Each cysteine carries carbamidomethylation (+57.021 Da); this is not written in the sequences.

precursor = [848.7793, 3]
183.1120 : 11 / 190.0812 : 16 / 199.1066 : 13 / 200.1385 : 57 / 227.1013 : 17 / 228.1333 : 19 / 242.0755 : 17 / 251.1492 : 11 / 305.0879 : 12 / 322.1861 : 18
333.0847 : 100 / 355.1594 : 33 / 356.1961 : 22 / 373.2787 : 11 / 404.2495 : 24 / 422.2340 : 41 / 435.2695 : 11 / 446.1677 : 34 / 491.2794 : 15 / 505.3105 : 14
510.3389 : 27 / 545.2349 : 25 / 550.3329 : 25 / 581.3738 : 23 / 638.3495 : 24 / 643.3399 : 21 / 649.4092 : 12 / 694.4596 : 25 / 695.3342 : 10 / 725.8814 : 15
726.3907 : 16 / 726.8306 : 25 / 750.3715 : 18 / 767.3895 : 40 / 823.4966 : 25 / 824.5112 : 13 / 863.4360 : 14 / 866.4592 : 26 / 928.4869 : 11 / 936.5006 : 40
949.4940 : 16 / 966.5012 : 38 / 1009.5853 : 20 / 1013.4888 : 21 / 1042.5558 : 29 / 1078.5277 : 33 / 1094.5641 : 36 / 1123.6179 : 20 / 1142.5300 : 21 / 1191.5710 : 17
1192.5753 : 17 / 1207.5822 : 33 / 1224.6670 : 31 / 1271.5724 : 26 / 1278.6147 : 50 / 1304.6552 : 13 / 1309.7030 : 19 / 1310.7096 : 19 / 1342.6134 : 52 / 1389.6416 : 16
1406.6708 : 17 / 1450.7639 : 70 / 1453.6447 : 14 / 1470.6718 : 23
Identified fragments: y3 at 373.2787 | y4 at 510.3389 | y5 at 581.3738 | y6 at 694.4596 | y7 at 823.4966 | y8 at 1009.5853 | y9 at 1123.6179 | y10 at 1224.6670 | y12 at 1450.7639 | y12(2+) at 725.8814 | y16(2+) at 936.5006 | b3 at 333.0847 | b4 at 446.1677 | b5 at 545.2349 | b9 at 966.5012 | b10 at 1094.5641 | a3 at 305.0879 | int. IAH at 322.1861 | int. QPE at 355.1594 | int. PPVQ at 422.2340 | int. IAHL at 435.2695
ID: DGCIVKPPVQPETNWEIAHLIK
Certainty: 99%
Alternatives: none
Mods: only the fixed ones; Precursor mass error: -1.8 ppm; Matched intensity: 41%; Cleavages seen: 14 of 21; Protein match: Proteasome subunit beta (MEDL_16952, A0A8S3RB77); Protein positions: 238-259; Order taken from the database: D1-C3, P7-V9, P11-E12, L20-K22
Another precursor seems to contribute: NIQAEEM(ox)VEFSSGLK/2 at m/z 849.40, with b2 at 228.1333 | y4 at 404.2495 | y5 at 491.2794 | y6 at 638.3495 | y7 at 767.3895 | y8 at 866.4592 | y9 at 1013.4888 | y10 at 1142.5300 | y11 at 1271.5724 | y12 at 1342.6134 | y13 at 1470.6718

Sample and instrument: Species sampled: Mytilus edulis. Sample conditions: material: digestive gland mitochondria; extract: phosphoprotein enrichment; treatment: hypoxia-reoxygenation (10 min anoxia, 15 min reoxygenation). Digestion enzyme: trypsin. The peptides were measured on Q Exactive.